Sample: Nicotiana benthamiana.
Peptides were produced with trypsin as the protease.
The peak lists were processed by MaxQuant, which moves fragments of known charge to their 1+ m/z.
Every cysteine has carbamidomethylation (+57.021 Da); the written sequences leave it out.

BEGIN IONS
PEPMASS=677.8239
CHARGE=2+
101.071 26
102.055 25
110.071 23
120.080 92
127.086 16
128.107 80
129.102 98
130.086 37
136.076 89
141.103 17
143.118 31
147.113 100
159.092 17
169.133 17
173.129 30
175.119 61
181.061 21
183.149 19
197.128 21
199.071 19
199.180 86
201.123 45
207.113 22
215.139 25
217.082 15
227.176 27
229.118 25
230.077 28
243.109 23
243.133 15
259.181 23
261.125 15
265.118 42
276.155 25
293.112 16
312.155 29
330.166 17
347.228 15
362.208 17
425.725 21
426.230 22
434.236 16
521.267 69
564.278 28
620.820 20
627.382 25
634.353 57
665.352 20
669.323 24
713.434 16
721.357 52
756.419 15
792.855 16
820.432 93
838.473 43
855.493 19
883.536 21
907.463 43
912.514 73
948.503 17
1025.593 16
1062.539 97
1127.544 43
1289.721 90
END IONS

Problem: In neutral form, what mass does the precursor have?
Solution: 1353.633 Da, obtained as 2 × (m/z − 1.00728).

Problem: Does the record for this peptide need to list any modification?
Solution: No modifications to list.

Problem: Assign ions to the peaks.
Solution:
175.119 y1+ +R
434.236 y4+ +SAT
521.267 y5+ +S
634.353 y6+ +L
820.432 y7+ +W
948.503 y8+ +Q
1062.539 y10+ +GG
293.112 b2+ +EY
102.055 a1+
265.118 a2+
243.109 int. GGQ
101.071 imm Q
136.076 imm Y
159.092 imm W

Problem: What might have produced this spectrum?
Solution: EYGGQWLSSATR - secure